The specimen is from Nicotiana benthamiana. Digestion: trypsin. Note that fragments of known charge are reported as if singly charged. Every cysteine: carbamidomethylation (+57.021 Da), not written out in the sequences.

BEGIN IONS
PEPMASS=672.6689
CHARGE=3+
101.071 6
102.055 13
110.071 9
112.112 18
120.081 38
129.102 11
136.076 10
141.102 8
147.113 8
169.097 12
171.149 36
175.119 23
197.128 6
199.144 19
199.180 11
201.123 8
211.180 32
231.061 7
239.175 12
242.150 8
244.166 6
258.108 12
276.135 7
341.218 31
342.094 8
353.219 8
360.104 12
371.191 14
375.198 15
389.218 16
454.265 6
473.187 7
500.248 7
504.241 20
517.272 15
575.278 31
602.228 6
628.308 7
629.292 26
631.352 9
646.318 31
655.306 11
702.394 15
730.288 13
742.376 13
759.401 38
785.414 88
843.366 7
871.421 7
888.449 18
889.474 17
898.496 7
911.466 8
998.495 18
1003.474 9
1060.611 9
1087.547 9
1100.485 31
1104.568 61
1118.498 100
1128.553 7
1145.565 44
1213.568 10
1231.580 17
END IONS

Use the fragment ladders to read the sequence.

From precursor m/z 672.6689 and charge 3+, the neutral mass comes to 2014.985 Da.

Beginning at water plus a proton (19.018), read the y ions from the C-terminus:
y1 175.119: +156.101 = R
y3 375.198: +200.079 = a mass that would fit A + E
y4 504.241: +129.043 = E
y5 575.278: +71.037 = A
y7 785.414: +210.136 = a mass that would fit L/I + P
y8 898.496: +113.082 = L/I
y10 1128.553: +230.057 = tentatively D + D
Remaining mass between the last y ion and MH+: 887.44 = an unresolved gap

Start at 1.007 (a proton) and follow the b series from the N-terminus:
b2 276.135: +275.128 = a mass that would fit F + Q, or K + M(+15.99)
b3 389.218: +113.083 = L/I
b4 517.272: +128.054 = Q
b5 646.318: +129.046 = E
b6 759.401: +113.083 = L/I
b7 888.449: +129.048 = E
b8 1003.474: +115.025 = D
b9 1118.498: +115.024 = D
b10 1231.580: +113.082 = L/I

These steps get as far as [275.128]LQELEDDL[210.136]AE[200.079]R, leaving the gaps open. I and L are not distinguished.

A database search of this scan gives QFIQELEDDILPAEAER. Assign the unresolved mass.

275.128: QF, 275.127 by calculation
210.136: LP, 210.137 by calculation
200.079: AE, 200.080 by calculation
Its calculated mass is 2014.985 Da, and the precursor gives 2014.985.

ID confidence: 99%
Assignments: 101.071 = a(1), 102.055 = imm. E, 120.081 = imm. F, 141.102 = int(PA-CO), 169.097 = int(PA), 175.119 = y(1), 231.061 = int(DD), 242.150 = int(IQ), 258.108 = int(QE), 276.135 = b(2), 342.094 = int(EDD-H2O), 360.104 = int(EDD), 371.191 = int(IQE), 375.198 = y(3), 389.218 = b(3), 473.187 = int(LEDD), 500.248 = b(4)-NH3, 504.241 = y(4), 517.272 = b(4), 575.278 = y(5), 628.308 = b(5)-H2O, 646.318 = b(5), 655.306 = y(6)-NH3, 742.376 = b(6)-NH3, 759.401 = b(6), 785.414 = y(7), 871.421 = b(7)-NH3, 888.449 = b(7), 898.496 = y(8), 1003.474 = b(8), 1100.485 = b(9)-H2O, 1118.498 = b(9), 1128.553 = y(10), 1213.568 = b(10)-H2O, 1231.580 = b(10)